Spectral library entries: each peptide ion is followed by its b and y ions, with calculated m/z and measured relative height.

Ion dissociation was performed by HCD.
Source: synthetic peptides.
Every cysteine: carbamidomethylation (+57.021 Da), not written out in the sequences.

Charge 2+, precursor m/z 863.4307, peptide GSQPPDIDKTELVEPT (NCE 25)
120.066 9 y1
145.061 1 b2
217.118 100 y2
273.119 3 b3
346.161 12 y3
370.172 3 b4
445.229 1 y4
558.313 1 y5
582.252 1 b6
584.778 1 b11++
641.320 4 b12++
678.848 1 y12++
690.854 6 b13++
695.336 3 b7
727.375 50 y13++
755.375 9 b14++
791.404 1 y14++
803.902 1 b15++
810.363 1 b8
916.499 1 y8
938.458 1 b9
1031.526 2 y9
1039.505 1 b10
1144.610 1 y10
1168.548 3 b11
1259.637 1 y11
1281.632 5 b12
1356.689 3 y12
1380.701 15 b13
1453.742 8 y13
1509.743 33 b14

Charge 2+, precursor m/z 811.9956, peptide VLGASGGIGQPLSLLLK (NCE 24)
147.113 8 y1
213.160 17 b2
260.197 14 y2
270.181 21 b3
341.218 18 b4
373.281 15 y3
428.250 10 b5
485.272 7 b6
486.365 6 y4
542.293 17 b7
573.397 12 y5
598.374 3 y12++
641.890 8 y13++
655.377 29 b8
677.409 8 y14++
705.919 36 y15++
712.399 8 b9
762.461 17 y16++
783.534 67 y7
840.457 22 b10
911.592 11 y8
968.614 100 y9
1050.594 4 b12
1081.698 14 y10
1137.626 3 b13
1138.719 20 y11
1195.741 32 y12
1250.710 3 b14
1282.773 45 y13
1353.810 4 y14
1363.794 5 b15
1410.832 21 y15

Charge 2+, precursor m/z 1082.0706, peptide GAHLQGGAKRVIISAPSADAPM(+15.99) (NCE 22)
263.106 42 y2
266.125 3 b3
334.143 17 y3
379.209 4 b4
507.267 6 b5
704.292 30 y7
730.428 3 b15++
775.329 8 y8
820.442 3 b9
822.471 3 b17++
857.989 10 b18++
862.361 15 y9
915.503 100 b19++
949.512 4 y19++
951.021 94 b20++
975.445 4 y10
999.548 10 b21++
1018.041 10 y20++
1188.696 7 b12
1301.780 14 b13
1343.699 3 y13
1388.812 6 b14
1459.849 17 b15
1829.998 5 b19
1901.035 7 b20

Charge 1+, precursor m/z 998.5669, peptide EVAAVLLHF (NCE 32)
229.118 7 b2
300.155 13 b3
303.145 100 y2
371.193 39 b4
416.229 32 y3
470.261 57 b5
529.313 19 y4
583.345 51 b6
696.429 16 b7
833.488 17 b8

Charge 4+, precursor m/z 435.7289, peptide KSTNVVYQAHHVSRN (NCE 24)
265.650 1 b5++
289.162 1 y2
306.664 1 y5++
315.184 2 b6++
316.830 1 y8+++
317.182 1 b3
371.185 7 y9+++
375.194 2 y6++
376.194 1 y3
404.207 4 y10+++
410.712 5 y7++
431.225 11 b4
437.230 1 y11+++
474.742 9 y8++
475.244 4 y12+++
530.293 36 b5
537.938 1 y14+++
556.273 100 y9++
605.807 22 y10++
612.321 3 y5
629.362 5 b6
655.342 1 y11++
749.380 1 y6
792.425 1 b7
820.417 1 y7

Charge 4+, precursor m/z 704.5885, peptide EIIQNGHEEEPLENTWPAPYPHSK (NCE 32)
147.113 1 y1
234.145 4 y2
234.632 1 y4++
243.134 14 b2
356.218 1 b3
364.690 12 y6++
371.204 3 y3
400.208 1 y7++
448.735 12 y8++
468.257 51 y4
484.277 1 b4
525.746 1 b9++
541.775 3 y9++
590.267 2 b10++
631.320 4 y5
638.794 9 b11++
695.336 2 b12++
728.373 61 y6
759.857 3 b13++
799.410 13 y7
816.879 2 b14++
818.910 1 y14++
858.407 5 y22+++
867.402 5 b15++
896.462 100 y8
1050.485 4 b9
1082.542 5 y9
1179.528 16 b10
1183.589 1 y10
1276.580 3 b11
1297.632 1 y11
1389.664 4 b12
1426.675 1 y12
1518.707 3 b13

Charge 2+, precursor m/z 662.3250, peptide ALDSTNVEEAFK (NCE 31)
147.113 19 y1
185.128 70 b2
294.181 14 y2
300.155 37 b3
365.218 18 y3
418.711 1 y7++
469.235 2 y8++
488.235 1 b5
494.261 18 y4
512.751 1 y9++
570.264 1 y10++
602.278 2 b6
623.304 35 y5
626.806 2 y11++
701.346 4 b7
722.372 20 y6
836.415 34 y7
937.463 27 y8
1024.495 39 y9
1139.521 100 y10

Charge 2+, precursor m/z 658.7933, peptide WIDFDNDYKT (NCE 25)
120.066 2 y1
248.160 8 y2
300.171 20 b2
411.224 8 y3
415.198 7 b3
526.251 2 y4
562.266 1 b4
599.264 1 b9++
640.294 6 y5
677.293 1 b5
755.321 8 y6
902.389 15 y7
906.363 4 b7
1017.416 100 y8
1069.426 3 b8
1130.500 17 y9

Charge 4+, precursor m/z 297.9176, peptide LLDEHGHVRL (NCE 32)
132.102 1 y1
227.175 1 b2
240.142 2 y6+++
262.669 4 y4++
288.203 14 y2
291.180 7 y5++
342.202 1 b3
359.709 36 y6++
387.271 23 y3
424.230 3 y7++
481.744 9 y8++
524.330 25 y4
529.281 1 b9++
581.352 100 y5
718.411 13 y6

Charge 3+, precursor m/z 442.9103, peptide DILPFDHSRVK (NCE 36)
147.113 6 y1
229.118 42 b2
246.181 4 y2
313.690 26 y5++
342.202 1 b3
371.204 13 y6++
402.282 7 y3
444.738 34 y7++
489.314 36 y4
493.264 100 y8++
549.806 9 y9++
626.373 81 y5
741.400 55 y6
888.469 48 y7
985.521 9 y8

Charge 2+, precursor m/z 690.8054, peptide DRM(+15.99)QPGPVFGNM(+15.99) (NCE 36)
166.053 100 y1
272.135 6 b2
280.096 37 y2
337.118 20 y3
351.155 10 b6++
399.682 13 b7++
419.171 5 b3
449.216 5 b8++
484.186 30 y4
547.229 40 b4
551.261 7 b10++
701.304 26 b6
897.425 33 b8
1044.493 12 b9
1101.515 9 b10

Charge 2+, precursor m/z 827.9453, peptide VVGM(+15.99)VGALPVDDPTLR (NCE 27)
175.119 2 y1
199.144 3 b2
256.166 6 b3
288.203 1 y2
389.251 1 y3
403.201 23 b4
456.743 1 y8++
486.303 24 y4
502.269 9 b5
513.285 1 y9++
559.291 2 b6
601.330 8 y5
626.848 1 y12++
630.328 9 b7
700.366 1 y13++
716.357 4 y6
728.877 3 y14++
743.412 17 b8
778.411 1 y15++
815.426 2 y7
840.465 1 b9
912.479 100 y8
939.533 1 b10
1025.563 20 y9
1054.560 1 b11
1096.600 9 y10
1153.621 39 y11
1169.587 1 b12
1252.690 13 y12
1399.725 1 y13
1456.746 4 y14

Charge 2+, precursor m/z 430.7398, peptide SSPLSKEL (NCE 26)
132.102 1 y1
175.071 9 b2
261.145 1 y2
272.124 1 b3
343.708 100 y6++
365.193 1 b7++
385.208 1 b4
387.224 3 y7++
389.239 1 y3
472.240 1 b5
476.271 7 y4
589.356 4 y5
600.335 1 b6
686.408 16 y6
729.378 1 b7
773.440 1 y7